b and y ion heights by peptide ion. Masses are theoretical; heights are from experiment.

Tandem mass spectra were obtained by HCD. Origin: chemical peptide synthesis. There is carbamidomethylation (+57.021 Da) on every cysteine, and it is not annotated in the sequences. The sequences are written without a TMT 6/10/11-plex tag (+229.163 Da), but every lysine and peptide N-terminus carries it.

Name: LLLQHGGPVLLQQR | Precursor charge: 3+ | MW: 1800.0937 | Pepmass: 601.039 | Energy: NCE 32
Product m/z	I(rel)	Annotation
175.119	930	y1
303.178	465	y2
343.254	930	b1
417.774	4419	b5++
427.266	930	y7++
431.236	1163	y3
446.284	6513	b6++
456.338	2790	b2
474.795	6279	b7++
523.321	465	b8++
544.320	2558	y4
552.817	4187	y10++
569.422	4650	b3
572.856	2325	b9++
629.398	1395	b10++
657.404	2558	y5
685.940	465	b11++
697.481	9999	b4
749.969	233	b12++
756.473	698	y6
834.540	465	b5
853.525	3720	y7
910.547	3720	y8
948.583	465	b7
967.568	6742	y9
1104.627	698	y10

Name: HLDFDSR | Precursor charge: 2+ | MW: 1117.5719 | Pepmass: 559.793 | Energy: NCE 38
Product m/z	I(rel)	Annotation
175.119	900	y1
262.151	9999	y2
367.229	1700	b1
429.221	300	b5++
480.313	700	b2
524.246	1300	y4
595.340	2199	b3
639.273	300	y5
742.409	300	b4
752.357	500	y6
857.435	2300	b5

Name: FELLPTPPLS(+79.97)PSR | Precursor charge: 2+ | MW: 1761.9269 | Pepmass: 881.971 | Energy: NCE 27
Product m/z	I(rel)	Annotation
175.119	1300	y1
359.204	9799	y3
377.239	800	b1
506.281	1899	b2
526.202	500	y4
619.365	2700	b3
732.449	9999	b4
829.502	300	b5
930.550	4099	b6
1031.492	3300	y9
1144.576	400	y10
1257.660	300	y11

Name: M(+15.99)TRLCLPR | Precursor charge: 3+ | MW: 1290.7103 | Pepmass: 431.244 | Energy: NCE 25
Product m/z	I(rel)	Annotation
136.589	100	y2++
175.119	2300	y1
272.172	3000	y2
273.147	600	y4++
317.681	1300	b3++
329.689	700	y5++
374.223	400	b4++
377.206	1200	b1
385.256	2199	y3
407.739	9999	y6++
454.238	1700	b5++
458.263	2900	y7++
478.253	400	b2
510.780	4599	b6++
545.286	4299	y4
559.307	1200	b7++
658.370	3000	y5

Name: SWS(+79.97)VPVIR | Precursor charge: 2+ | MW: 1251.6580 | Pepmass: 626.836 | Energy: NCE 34
Product m/z	I(rel)	Annotation
175.119	9999	y1
288.203	1200	y2
317.202	3501	b1
484.324	7997	y4
503.282	1600	b2
583.393	5200	y5
769.348	300	b4
1078.554	400	b7

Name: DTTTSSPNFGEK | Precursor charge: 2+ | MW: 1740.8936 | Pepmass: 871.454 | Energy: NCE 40
Product m/z	I(rel)	Annotation
345.197	9999	b1
376.276	8700	y1
446.245	4599	b2
504.272	300	y7++
505.318	2300	y2
547.292	4799	b3
562.340	6601	y3
648.340	4799	b4
699.359	600	y11++
709.408	4199	y4
735.372	5200	b5
822.404	4899	b6
920.504	8398	y6
1007.536	2099	y7
1033.500	2199	b8
1094.568	1600	y8
1180.568	800	b9
1195.616	1200	y9
1237.590	400	b10
1296.663	400	y10
1366.632	700	b11
1397.711	700	y11

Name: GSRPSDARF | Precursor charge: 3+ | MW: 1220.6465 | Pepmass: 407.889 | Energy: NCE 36
Product m/z	I(rel)	Annotation
166.086	1600	y1
265.666	3100	b3++
287.192	1500	b1
314.192	400	b4++
322.187	500	y2
346.672	500	y6++
357.708	600	b5++
374.224	3000	b2
393.224	9999	y3
415.222	8998	b6++
450.740	1300	b7++
508.251	1700	y4
595.283	2700	y5
692.336	3999	y6